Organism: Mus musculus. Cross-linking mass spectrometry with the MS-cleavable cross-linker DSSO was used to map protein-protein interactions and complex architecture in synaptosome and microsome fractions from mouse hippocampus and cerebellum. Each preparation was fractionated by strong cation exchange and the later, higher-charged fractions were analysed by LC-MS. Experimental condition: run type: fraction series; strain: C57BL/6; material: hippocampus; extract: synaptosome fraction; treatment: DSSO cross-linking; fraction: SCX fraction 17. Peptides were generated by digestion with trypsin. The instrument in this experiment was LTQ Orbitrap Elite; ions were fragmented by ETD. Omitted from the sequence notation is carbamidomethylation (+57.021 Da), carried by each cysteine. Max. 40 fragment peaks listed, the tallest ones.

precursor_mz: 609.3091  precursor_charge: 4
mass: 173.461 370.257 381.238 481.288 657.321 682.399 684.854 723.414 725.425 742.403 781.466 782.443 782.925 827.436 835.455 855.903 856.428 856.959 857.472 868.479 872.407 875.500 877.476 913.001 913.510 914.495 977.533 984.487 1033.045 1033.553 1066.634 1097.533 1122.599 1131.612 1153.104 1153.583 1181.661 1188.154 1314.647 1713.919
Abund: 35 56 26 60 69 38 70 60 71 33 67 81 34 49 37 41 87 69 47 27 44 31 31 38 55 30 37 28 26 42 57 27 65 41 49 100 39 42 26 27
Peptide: LLLSHGSNPWLVDNDGMTSLHK, probability 0.60
Observed mass: 2433.207 Da
Annotation:
381.238,z3
657.321,z12^2
725.425,c7
855.903,z15^2
872.407,z8
984.487,c18^2
1122.599,c10